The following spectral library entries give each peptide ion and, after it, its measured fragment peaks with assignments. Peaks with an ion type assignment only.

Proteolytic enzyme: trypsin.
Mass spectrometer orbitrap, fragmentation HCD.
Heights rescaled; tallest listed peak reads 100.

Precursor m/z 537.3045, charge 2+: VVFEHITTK
(102.055;16.1) = E immonium
(110.072;62.0) = H immonium
(120.081;50.6) = F immonium
(129.103;76.5) = y_1-H2O
(130.087;25.6) = y_1-NH3
(147.114;40.6) = y_1
(171.150;100.0) = a_2
(199.145;29.9) = b_2
(223.157;9.2) = int HI-CO
(248.162;14.6) = y_2
(251.152;16.5) = int HI
(267.111;14.1) = int EH
(349.211;20.8) = y_3
(414.180;64.5) = int FEH
(438.238;12.8) = y_7++
(462.295;14.5) = y_4
(513.247;9.8) = int VFEH
(527.264;16.3) = int FEHI
(599.355;23.7) = y_5
(875.466;48.0) = y_7
(974.536;10.2) = y_8
Match probability: 99%

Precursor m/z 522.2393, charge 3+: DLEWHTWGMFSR
(102.055;4.2) = E immonium
(104.053;3.1) = M immonium
(110.072;42.3) = H immonium
(120.081;8.8) = F immonium
(158.093;2.6) = y_1-NH3
(159.092;15.4) = W immonium
(175.120;8.9) = y_1
(201.124;100.0) = a_2
(211.120;2.6) = int HT-CO
(229.119;7.7) = b_2
(239.115;8.6) = int HT
(245.126;4.5) = y_2-NH3
(262.152;5.4) = y_2
(288.135;5.4) = int TW
(324.148;9.5) = int WH
(392.194;3.6) = y_3-NH3
(409.221;10.1) = y_3
(435.178;4.4) = int EWH-H2O
(453.189;9.5) = int EWH
(502.234;12.6) = y_8-H2O++
(511.239;8.2) = y_8++
(540.262;4.4) = y_4
(595.768;4.5) = y_9-NH3++
(597.283;21.3) = y_5
(783.363;24.8) = y_6
(866.403;3.9) = y_7-H2O
(884.411;35.5) = y_7
(1021.472;8.2) = y_8
Match probability: 99%

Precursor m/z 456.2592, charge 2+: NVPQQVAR
(175.120;20.0) = y_1
(186.125;84.1) = a_2
(198.125;5.7) = int PQ-CO
(214.120;7.1) = b_2
(226.120;14.2) = int PQ
(341.190;7.2) = y_6-NH3++
(345.226;5.2) = y_3
(349.702;19.8) = y_6++
(354.179;11.4) = int PQQ
(453.249;3.9) = int VPQQ
(473.285;22.0) = y_4
(584.318;7.5) = y_5-NH3
(601.345;25.6) = y_5
(681.372;5.2) = y_6-NH3
(698.397;100.0) = y_6
Match probability: 99%

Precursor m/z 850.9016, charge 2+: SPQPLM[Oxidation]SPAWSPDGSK
(101.071;100.0) = Q immonium
(129.103;21.0) = y_1-H2O
(130.087;10.6) = y_1-NH3
(147.113;20.8) = y_1
(157.098;58.7) = a_2
(159.092;11.2) = W immonium
(183.150;22.1) = int PL-CO
(185.093;45.0) = b_2
(198.124;10.4) = int PQ-CO
(211.145;16.5) = int PL
(226.120;35.5) = int PQ
(234.146;10.0) = y_2
(291.167;34.3) = y_3
(295.142;12.7) = b_3-H2O
(313.152;29.9) = b_3
(358.181;26.3) = int PLM[Oxidation]
(406.195;6.8) = y_4
(410.206;7.7) = b_4
(442.211;12.5) = int SPAW
(445.213;15.4) = int PLM[Oxidation]S
(485.237;10.3) = y_5-H2O
(503.248;83.7) = y_5
(590.281;57.8) = y_6
(613.305;7.6) = int PLM[Oxidation]SPA
(694.835;9.4) = y_13++
(776.363;23.5) = y_7
(847.396;8.9) = y_8
(926.435;7.1) = y_9-H2O
(944.451;58.2) = y_9
(1031.484;30.1) = y_10
(1114.522;12.6) = y_11-CH4SO
(1178.516;11.5) = y_11
(1324.662;30.7) = y_13-CH4SO
(1388.657;25.0) = y_13
Match probability: 99%

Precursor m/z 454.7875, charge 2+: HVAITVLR
(110.072;100.0) = H immonium
(158.093;7.3) = y_1-NH3
(173.130;8.8) = int TV-CO
(175.120;39.1) = y_1
(201.125;5.9) = int TV
(209.141;83.4) = a_2
(237.136;26.5) = b_2
(271.177;8.6) = y_2-NH3
(286.177;6.2) = int AIT
(290.165;6.2) = b_3-H2O
(488.323;7.3) = y_4
(601.405;9.3) = y_5
(672.444;83.1) = y_6
(771.513;44.4) = y_7
Match probability: 99%